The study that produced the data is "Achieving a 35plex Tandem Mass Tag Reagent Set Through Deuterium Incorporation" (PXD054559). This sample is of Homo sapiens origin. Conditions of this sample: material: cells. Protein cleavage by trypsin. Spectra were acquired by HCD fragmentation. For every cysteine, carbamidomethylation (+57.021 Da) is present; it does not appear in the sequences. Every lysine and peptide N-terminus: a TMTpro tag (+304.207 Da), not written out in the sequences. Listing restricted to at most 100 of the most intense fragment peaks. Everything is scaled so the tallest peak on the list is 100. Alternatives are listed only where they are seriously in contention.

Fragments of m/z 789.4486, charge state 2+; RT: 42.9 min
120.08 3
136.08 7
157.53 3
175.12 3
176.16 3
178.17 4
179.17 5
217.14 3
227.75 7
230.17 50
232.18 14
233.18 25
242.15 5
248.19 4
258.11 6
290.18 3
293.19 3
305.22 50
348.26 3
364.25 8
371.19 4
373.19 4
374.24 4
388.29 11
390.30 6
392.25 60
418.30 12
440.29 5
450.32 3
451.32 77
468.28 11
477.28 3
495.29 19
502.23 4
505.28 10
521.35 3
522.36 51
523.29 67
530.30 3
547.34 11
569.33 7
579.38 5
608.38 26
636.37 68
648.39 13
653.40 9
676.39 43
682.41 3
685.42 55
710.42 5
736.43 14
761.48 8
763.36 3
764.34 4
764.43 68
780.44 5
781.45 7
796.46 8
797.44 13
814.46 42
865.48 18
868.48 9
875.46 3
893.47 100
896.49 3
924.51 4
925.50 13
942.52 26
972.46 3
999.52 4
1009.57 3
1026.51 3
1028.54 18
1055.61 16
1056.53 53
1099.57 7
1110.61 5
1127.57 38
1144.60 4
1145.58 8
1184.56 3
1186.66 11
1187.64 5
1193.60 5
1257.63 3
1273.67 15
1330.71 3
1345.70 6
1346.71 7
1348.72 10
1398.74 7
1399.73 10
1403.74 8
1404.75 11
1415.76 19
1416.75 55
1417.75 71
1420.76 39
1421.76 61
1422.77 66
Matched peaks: 451.32 y1 | 764.43 y4-NH3 | 305.22 tag ion | 1127.57 b7 | 797.44 b4 | 468.28 b1 | 505.28 y6++ | 868.48 b5 | 781.45 y4 | 569.33 b2 | 1099.57 a7 | 136.08 imm(Y) | 780.44 precursor-H2O++ | 710.42 y3 | 440.29 a1 | 579.38 y2 | 1110.61 y7 | 999.52 b6 | 682.41 b3 | 896.49 y5 | 1009.57 y6
Candidate sequences:
#1 YTIDAMQK (very strong, 99%)
Modified residues: only the fixed ones
Mass error: +2.9 ppm
Explained intensity: 20%
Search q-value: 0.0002
Protein: Ubiquitin carboxyl-terminal hydrolase 36 (USP36, Q9P275)